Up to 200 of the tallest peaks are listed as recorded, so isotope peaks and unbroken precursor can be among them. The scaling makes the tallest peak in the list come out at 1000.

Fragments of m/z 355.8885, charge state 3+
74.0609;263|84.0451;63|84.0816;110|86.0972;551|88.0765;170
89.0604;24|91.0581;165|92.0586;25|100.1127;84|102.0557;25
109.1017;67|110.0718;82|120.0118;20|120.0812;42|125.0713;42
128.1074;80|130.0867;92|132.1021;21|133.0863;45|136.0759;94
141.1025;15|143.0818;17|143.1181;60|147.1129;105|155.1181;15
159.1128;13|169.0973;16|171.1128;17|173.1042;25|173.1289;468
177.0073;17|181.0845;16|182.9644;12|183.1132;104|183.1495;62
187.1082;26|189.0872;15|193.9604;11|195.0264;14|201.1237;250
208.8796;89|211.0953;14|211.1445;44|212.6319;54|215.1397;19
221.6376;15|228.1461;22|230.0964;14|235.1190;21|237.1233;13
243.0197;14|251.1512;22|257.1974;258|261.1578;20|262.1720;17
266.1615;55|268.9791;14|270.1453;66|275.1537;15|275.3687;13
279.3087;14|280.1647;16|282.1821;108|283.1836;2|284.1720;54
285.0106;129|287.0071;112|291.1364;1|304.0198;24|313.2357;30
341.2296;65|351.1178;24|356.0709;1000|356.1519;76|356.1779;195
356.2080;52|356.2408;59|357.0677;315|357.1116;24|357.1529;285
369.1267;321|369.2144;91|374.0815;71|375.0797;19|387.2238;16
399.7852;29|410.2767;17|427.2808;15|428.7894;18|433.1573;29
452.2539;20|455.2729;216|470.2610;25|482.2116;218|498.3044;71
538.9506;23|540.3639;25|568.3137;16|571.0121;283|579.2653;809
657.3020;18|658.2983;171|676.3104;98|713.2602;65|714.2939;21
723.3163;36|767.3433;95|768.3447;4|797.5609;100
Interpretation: RALNITIHK [highly likely]
PTMs: none | Bonds covered: 6 of 8 | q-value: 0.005 | Protein's organism: Homo sapiens | Neutral mass: 1064.644 Da
What each peak is: y1 +K at 147.1129, y1++ at 74.0609, y2 +H at 284.1720, y4 +TI at 498.3044, b2 +RA at 228.1461, b3 +L at 341.2296, b4 +N at 455.2729, y1-NH3 at 130.0867, y2-H2O at 266.1615, a3 at 313.2357, a4 at 427.2808, K-NH3 immonium at 84.0816, L/I immonium at 86.0972, H immonium at 110.0718

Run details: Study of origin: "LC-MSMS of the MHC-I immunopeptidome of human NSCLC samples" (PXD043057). Organism of origin: Homo sapiens. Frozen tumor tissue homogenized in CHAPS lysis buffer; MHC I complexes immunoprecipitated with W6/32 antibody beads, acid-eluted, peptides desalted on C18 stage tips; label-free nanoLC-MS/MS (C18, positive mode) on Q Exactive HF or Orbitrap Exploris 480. Sample details: material: lung tumor tissue; clinical group: non-small cell lung carcinoma; extract: MHC class I immunoprecipitation (W6/32), eluted peptides. The experiment did not involve protease digestion of the sample.